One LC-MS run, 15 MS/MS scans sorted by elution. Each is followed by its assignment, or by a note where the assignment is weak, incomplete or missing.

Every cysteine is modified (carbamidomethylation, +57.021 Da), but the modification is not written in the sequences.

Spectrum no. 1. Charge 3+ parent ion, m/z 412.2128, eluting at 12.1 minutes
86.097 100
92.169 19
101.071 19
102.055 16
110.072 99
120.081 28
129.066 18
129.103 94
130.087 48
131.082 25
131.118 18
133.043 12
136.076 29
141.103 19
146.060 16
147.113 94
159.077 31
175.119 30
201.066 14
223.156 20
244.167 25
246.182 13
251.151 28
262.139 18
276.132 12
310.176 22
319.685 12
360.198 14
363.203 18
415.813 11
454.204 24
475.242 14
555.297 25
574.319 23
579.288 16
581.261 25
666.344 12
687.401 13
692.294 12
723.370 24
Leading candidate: ASHASPADTHLK
Probability: 0.90
Fragment assignments: immonium L/I at 86.097; immonium H at 110.072; y(1)-H2O at 129.103; y(1)-NH3 at 130.087; a(2) at 131.082; y(1) at 147.113; b(2) at 159.077; b(6)++ at 276.132; b(5) at 454.204; y(6)-H2O at 666.344

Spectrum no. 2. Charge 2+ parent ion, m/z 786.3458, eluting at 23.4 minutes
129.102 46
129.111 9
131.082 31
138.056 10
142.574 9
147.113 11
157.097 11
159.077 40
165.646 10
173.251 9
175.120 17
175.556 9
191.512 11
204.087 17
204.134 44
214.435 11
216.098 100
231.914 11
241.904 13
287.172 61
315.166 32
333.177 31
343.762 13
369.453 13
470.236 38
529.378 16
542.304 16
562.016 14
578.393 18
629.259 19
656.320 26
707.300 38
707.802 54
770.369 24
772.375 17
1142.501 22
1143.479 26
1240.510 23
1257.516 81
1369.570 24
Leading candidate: SAGVDDQENWHEGK
Probability: 0.99
Fragment assignments: y(1)-H2O at 129.102; a(2) at 131.082; y(1) at 147.113; internal GV at 157.097; b(2) at 159.077; y(2) at 204.134; b(3) at 216.098; a(4) at 287.172; b(4) at 315.166; y(3) at 333.177; y(4) at 470.236; y(10)++ at 629.259; y(5) at 656.320; y(12)++ at 707.300; y(12)++ 13C at 707.802; y(10) at 1257.516

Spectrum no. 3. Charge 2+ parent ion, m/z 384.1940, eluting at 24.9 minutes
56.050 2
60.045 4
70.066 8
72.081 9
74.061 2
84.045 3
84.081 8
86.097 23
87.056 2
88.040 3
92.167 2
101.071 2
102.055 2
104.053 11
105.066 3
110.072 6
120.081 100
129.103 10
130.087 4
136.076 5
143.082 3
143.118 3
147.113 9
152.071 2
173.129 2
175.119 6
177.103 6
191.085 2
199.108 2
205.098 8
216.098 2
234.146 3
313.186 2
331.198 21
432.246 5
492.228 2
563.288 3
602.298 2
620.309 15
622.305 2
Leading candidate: FGMTPSK
Probability: 0.99
Fragment assignments: immonium S at 60.045; immonium P at 70.066; immonium T at 74.061; immonium K-NH3 at 84.081; immonium M at 104.053; immonium F at 120.081; y(1)-H2O at 129.103; y(1)-NH3 at 130.087; y(1) at 147.113; a(2) at 177.103; internal TP at 199.108; b(2) at 205.098; y(2) at 234.146; y(3)-H2O at 313.186; y(3) at 331.198; y(4) at 432.246; y(5) at 563.288; y(6)-H2O at 602.298; y(6) at 620.309

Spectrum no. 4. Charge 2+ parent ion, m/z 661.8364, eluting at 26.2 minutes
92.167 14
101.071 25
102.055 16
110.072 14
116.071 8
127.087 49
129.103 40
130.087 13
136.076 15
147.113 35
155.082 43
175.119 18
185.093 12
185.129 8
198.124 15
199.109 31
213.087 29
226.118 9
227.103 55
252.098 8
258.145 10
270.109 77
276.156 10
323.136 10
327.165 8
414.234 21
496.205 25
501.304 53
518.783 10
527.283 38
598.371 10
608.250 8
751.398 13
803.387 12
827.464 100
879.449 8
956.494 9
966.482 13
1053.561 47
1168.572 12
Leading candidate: GPDPEPTQPGTVK
Probability: 0.99
Fragment assignments: immonium Q at 101.071; immonium E at 102.055; a(2) at 127.087; y(1)-H2O at 129.103; y(1)-NH3 at 130.087; y(1) at 147.113; b(2) at 155.082; internal PD-CO at 185.093; internal QP-CO at 198.124; internal PT at 199.109; internal PD at 213.087; internal QP at 226.118; internal PE at 227.103; b(3)-H2O at 252.098; internal GTV at 258.145; b(3) at 270.109; internal PTQ at 327.165; y(8)++ at 414.234; b(5) at 496.205; y(5) at 501.304; y(10)++ at 527.283; y(8) at 827.464; y(10) at 1053.561

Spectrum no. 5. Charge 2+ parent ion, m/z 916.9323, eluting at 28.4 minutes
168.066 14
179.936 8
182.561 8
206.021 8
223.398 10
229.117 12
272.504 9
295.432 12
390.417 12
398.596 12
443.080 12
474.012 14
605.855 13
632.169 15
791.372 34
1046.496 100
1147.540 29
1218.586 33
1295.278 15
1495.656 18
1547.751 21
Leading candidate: VEGSNGAATPSAPVCGSGSK
Probability: 0.90
Fragment assignments: b(2) at 229.117; y(8) at 791.372; y(11) at 1046.496; y(12) at 1147.540; y(13) at 1218.586

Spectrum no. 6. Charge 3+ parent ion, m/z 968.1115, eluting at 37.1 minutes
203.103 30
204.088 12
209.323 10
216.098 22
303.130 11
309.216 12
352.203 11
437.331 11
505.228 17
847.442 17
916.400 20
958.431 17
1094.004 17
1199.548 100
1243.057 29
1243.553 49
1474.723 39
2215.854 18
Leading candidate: TTSQSPDAQASCGHPQTDSVAGPAMATTK
Probability: 0.90
Fragment assignments: b(2) at 203.103; internal SQ at 216.098; internal SQS at 303.130; b(5) at 505.228; y(9) at 847.442; b(9) at 916.400; y(19)++ at 958.431; y(24)++ at 1199.548; y(25)++ at 1243.057; y(25)++ 13C at 1243.553; y(15) at 1474.723

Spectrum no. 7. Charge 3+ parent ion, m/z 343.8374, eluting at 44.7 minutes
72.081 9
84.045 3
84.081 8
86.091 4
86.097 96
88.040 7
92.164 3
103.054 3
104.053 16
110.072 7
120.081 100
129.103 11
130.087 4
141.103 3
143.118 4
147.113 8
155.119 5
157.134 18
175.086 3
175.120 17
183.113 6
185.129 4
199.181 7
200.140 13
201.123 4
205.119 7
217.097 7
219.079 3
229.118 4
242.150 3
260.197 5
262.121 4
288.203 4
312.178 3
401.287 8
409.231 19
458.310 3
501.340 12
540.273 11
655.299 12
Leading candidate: FNIDMPHR
Probability: 0.99
Fragment assignments: immonium L/I at 86.097; immonium D at 88.040; immonium M at 104.053; immonium H at 110.072; immonium F at 120.081; y(1) at 175.120; internal ID-CO at 201.123; y(3)++ at 205.119; internal ID at 229.118; b(2) at 262.121; y(2) at 312.178; y(3) at 409.231; y(4) at 540.273; y(5) at 655.299

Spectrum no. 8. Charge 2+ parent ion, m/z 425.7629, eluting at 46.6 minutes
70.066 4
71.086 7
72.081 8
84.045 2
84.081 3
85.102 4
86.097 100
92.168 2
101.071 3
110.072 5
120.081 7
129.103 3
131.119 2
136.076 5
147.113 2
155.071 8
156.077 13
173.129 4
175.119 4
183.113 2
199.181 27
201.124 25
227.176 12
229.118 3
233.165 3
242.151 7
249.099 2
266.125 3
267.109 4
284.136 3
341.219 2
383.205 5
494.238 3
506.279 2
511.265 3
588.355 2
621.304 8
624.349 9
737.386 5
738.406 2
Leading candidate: no peptide assigned

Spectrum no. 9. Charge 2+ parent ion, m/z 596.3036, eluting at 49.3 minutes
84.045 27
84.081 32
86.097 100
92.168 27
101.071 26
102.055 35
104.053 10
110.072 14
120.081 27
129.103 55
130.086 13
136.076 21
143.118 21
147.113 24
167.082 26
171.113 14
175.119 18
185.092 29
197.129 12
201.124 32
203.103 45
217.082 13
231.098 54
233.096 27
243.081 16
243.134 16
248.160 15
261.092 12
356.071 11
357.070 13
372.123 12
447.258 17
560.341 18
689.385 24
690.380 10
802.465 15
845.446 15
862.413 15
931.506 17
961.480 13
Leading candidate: EMELELAQTK
Probability: 0.99
Fragment assignments: immonium E-H2O at 84.045; immonium K-NH3 at 84.081; immonium L/I at 86.097; immonium Q at 101.071; a(1) at 102.055; immonium M at 104.053; y(1)-H2O at 129.103; y(1)-NH3 at 130.086; y(1) at 147.113; a(2) at 233.096; b(2)-H2O at 243.081; y(2) at 248.160; b(2) at 261.092; b(3)-H2O at 372.123; y(4) at 447.258; y(5) at 560.341; y(6) at 689.385; y(7) at 802.465; y(8) at 931.506

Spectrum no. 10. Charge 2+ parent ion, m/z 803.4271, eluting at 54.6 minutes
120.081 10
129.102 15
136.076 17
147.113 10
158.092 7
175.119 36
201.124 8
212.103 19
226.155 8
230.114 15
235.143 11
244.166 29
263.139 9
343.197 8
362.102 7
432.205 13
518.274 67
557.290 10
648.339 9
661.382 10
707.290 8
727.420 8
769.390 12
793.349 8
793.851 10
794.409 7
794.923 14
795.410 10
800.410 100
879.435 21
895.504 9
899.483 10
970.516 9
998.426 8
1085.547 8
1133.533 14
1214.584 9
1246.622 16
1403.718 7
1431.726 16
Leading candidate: ASALIDRPAPYFER
Probability: 0.90
Fragment assignments: immonium F at 120.081; immonium Y at 136.076; y(1)-NH3 at 158.092; y(1) at 175.119; b(3)-H2O at 212.103; b(3) at 230.114; b(4) at 343.197; y(8)++ at 518.274; b(7) at 727.420; p-H2O++ at 794.409; p-NH3++ at 794.923; y(7) at 879.435; b(9) at 895.504; y(9)-NH3 at 1133.533; y(10)-NH3 at 1246.622; b(13) at 1431.726
Probable second peptide in the scan: VYEEDAVPGLTPCR [z=2] - b(2) at 263.139; y(3) at 432.205; b(6) at 707.290; y(7) at 800.410; y(8) at 899.483; y(9) at 970.516; y(10) at 1085.547; y(11) at 1214.584

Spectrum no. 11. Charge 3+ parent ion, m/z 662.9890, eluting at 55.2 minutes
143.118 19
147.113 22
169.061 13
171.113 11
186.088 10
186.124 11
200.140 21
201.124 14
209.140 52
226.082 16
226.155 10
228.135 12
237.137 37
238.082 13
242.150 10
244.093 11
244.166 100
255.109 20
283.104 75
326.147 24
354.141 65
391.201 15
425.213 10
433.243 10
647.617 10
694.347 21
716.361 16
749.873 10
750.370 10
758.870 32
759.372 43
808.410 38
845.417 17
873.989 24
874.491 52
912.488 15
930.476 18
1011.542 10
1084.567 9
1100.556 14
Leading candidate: EGGGAVEEEAKEEISEVPK
Probability: 0.90
Fragment assignments: internal AV-CO at 143.118; y(1) at 147.113; b(2)-H2O at 169.061; internal AV at 171.113; internal GGA at 186.088; internal AK at 200.140; internal IS at 201.124; b(3)-H2O at 226.082; y(2)-H2O at 226.155; internal GAV at 228.135; b(3) at 244.093; y(2) at 244.166; b(4)-H2O at 283.104; b(5)-H2O at 354.141; y(12)++ at 694.347; y(13)-H2O++ at 749.873; y(13)-NH3++ at 750.370; y(13)++ at 758.870; y(13)++ 13C at 759.372; y(14)++ at 808.410; y(8) at 930.476

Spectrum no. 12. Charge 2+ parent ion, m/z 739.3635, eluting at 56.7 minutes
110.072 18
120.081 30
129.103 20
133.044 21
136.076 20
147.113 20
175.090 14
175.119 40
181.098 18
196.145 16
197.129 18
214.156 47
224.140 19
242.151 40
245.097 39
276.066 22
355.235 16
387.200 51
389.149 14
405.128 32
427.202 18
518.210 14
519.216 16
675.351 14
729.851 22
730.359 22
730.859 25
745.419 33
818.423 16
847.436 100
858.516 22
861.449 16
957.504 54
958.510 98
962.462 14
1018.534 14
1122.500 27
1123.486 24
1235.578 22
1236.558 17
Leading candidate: QLICDPSYIPDR at M+1
Probability: 0.90
Fragment assignments: immonium C(cam) at 133.044; immonium Y at 136.076; y(1) at 175.119; a(2) at 214.156; b(2)-H2O at 224.140; b(2) at 242.151; b(3) at 355.235; y(3) at 387.200; internal ICD at 389.149; y(7) at 847.436; y(8) at 962.462; y(9) at 1122.500; y(10) at 1235.578

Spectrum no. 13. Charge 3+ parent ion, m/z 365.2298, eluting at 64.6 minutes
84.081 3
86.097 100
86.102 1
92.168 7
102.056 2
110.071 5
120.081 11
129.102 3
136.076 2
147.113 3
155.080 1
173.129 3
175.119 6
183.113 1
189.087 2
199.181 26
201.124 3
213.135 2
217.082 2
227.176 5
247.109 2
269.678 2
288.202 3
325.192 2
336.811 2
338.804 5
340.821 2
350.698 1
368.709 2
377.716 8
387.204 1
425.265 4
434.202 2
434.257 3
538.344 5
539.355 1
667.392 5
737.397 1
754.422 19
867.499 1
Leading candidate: LLISELHLR
Probability: 0.99
Fragment assignments: immonium L/I at 86.097; immonium E at 102.056; immonium H at 110.071; internal IS-CO at 173.129; y(1) at 175.119; internal IS-H2O at 183.113; internal SE-CO at 189.087; a(2) at 199.181; internal IS at 201.124; y(3)++ at 213.135; internal SE at 217.082; b(2) at 227.176; y(4)++ at 269.678; y(2) at 288.202; y(5)-H2O++ at 325.192; y(6)-H2O++ at 368.709; y(6)++ at 377.716; y(3) at 425.265; y(7)++ at 434.257; y(4) at 538.344; y(5) at 667.392; y(6)-NH3 at 737.397; y(6) at 754.422; y(7) at 867.499

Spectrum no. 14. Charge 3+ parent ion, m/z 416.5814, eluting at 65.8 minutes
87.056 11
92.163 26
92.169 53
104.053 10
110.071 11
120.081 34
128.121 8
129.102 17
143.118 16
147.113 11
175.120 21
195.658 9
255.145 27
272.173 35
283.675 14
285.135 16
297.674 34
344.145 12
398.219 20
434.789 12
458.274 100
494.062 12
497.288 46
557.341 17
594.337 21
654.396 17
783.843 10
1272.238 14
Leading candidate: FHLVPPVSVPR
Probability: 0.99
Fragment assignments: immonium H at 110.071; immonium F at 120.081; y(1) at 175.120; y(2)-NH3 at 255.145; y(2) at 272.173; b(2) at 285.135; b(5)++ at 297.674; b(3) at 398.219; y(4) at 458.274; b(4) at 497.288; y(5) at 557.341; b(5) at 594.337; y(6) at 654.396

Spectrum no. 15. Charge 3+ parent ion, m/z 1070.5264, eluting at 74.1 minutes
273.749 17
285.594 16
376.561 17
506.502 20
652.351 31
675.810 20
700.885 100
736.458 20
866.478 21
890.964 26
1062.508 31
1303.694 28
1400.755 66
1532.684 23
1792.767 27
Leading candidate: SPGAFDM(ox)SGVGGSLAESVGSPPPAATPTPTPPTR
Probability: 0.60
Fragment assignments: y(13)++ at 652.351; y(14)++ at 700.885; y(8) at 866.478; y(13) at 1303.694; y(14) at 1400.755

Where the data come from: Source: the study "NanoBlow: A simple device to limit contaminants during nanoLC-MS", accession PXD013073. Sampled organism(s): Mus musculus. Proteins were proteolysed with trypsin. MS2 spectra: HCD, acquired on Q Exactive.